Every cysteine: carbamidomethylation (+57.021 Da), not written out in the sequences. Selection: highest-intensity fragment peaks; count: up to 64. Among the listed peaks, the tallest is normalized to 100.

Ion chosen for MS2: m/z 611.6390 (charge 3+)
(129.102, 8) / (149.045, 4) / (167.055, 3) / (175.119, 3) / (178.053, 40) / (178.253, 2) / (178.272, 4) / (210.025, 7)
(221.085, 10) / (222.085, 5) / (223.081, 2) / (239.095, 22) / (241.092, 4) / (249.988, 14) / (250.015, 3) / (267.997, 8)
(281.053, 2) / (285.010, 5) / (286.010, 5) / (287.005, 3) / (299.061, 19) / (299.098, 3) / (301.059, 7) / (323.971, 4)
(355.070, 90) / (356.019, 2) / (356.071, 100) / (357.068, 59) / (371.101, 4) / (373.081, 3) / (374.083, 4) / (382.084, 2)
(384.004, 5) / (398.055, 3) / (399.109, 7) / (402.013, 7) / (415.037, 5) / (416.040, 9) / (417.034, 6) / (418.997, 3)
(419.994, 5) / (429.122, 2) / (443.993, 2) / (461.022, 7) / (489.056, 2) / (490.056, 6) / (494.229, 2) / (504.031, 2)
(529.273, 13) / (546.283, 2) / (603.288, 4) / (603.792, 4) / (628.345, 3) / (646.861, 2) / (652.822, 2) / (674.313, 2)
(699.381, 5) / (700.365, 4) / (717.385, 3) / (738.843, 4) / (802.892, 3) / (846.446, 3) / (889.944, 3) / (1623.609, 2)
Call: DKKHEYWFAVPQER
Estimated confidence: 0.90
Molecular formula: C85H121N23O23
Monoisotopic mass: 1831.9006 Da
Mass error: -2.9 ppm
Share of listed intensity explained: 7%
Bond coverage: 5 of 13
Source protein: Oxidation resistance protein 1 (Oxr1, Q4KMM3)
Position in protein: 578-591
Species: Mus musculus
Assignments:
ion	m/z
y4	529.27
y6	699.38
b9^2 iso1	603.79
b9^2	603.29
y5	628.35
y1	175.12
y7	846.45
b10^2	652.82
b7^2	494.23

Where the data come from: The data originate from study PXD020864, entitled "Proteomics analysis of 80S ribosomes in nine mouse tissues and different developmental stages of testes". organism=Mus musculus. Recorded for this sample: material: brain; time: adult; extract: 80S ribosome (monosome) proteins. Peptides were produced with trypsin as the protease. The spectra come from Orbitrap Fusion Lumos, and fragmentation was by HCD.